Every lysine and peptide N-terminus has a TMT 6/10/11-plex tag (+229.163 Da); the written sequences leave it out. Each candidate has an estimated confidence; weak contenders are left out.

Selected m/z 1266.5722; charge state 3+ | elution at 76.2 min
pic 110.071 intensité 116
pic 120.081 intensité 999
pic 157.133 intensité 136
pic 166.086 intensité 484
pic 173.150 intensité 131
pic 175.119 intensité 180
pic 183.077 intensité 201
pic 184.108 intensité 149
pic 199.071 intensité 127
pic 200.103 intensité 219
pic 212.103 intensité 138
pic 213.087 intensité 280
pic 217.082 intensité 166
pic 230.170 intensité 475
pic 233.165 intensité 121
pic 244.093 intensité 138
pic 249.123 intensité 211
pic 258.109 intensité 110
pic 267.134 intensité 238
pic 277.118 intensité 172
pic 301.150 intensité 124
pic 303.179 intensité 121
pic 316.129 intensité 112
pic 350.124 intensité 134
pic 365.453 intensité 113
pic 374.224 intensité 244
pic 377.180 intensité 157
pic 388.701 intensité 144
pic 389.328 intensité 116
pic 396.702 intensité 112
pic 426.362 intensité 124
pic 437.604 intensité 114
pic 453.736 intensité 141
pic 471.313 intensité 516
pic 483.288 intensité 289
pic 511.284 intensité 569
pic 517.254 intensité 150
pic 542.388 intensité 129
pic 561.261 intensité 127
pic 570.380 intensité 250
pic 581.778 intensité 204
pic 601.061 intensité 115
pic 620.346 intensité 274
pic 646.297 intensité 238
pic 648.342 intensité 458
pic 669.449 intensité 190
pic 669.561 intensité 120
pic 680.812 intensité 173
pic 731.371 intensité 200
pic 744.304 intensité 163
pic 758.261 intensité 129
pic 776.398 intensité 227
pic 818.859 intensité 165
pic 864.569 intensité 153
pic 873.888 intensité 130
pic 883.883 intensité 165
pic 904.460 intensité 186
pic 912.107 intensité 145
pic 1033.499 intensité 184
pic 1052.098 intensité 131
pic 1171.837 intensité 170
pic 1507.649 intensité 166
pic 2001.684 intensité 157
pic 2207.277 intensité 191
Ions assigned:
Imm-F 120.081
b3+ 511.284
y1+ 166.086
cleaved tag 230.170
b4+ 648.342
a3+ 483.288
a4+ 620.346
b2+ 374.224
y2+ 267.134
b9++ 646.297
b5+ 776.398
internal AQ 200.103
y2-H2O+ 249.123
b8++ 581.778
b6+ 904.460
b7+ 1033.499
b10-H2O++ 680.812
internal EF 277.118
internal ES 217.082
b11+ 1507.649
b12++ 818.859
y3-H2O+ 377.180
b7++ 517.254
b5++ 388.701
internal NE 244.093
b13-H2O++ 873.888
internal ES-H2O 199.071
internal NSV 301.150
Imm-H 110.071
internal QE 258.109
Proposed sequence: SGHHQQEEESEEQNEGNSVLSGFSSEFLAQTF
Chance of being right: 90%
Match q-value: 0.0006
Measured neutral mass: 3796.695 Da

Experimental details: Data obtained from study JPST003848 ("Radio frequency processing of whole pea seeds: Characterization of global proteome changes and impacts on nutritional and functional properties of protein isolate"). The material is from Lathyrus oleraceus subsp. oleraceus. Recorded for this sample: material: seed protein isolate. Enzymatic digestion was performed using trypsin. Instrument: Q Exactive (fragmentation by HCD).